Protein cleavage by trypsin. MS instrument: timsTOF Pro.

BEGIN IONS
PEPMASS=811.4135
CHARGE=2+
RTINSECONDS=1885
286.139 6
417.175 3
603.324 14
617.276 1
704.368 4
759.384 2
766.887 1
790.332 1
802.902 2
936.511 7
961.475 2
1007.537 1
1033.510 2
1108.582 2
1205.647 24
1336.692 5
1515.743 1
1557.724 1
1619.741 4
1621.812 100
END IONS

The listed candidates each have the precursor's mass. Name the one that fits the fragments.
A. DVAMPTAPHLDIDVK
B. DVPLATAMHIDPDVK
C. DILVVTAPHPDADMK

Option A, DVAMPTAPHLDIDVK.

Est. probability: 0.99
Peaks accounted for: b3 (286.139) | b4 (417.175) | y11++ (603.324) | y13++ (704.368) | p-NH3++ (802.902) | y8 (936.511) | y9 (1007.537) | b10 (1033.510) | y10 (1108.582) | y11 (1205.647) | y12 (1336.692) | p (1621.812)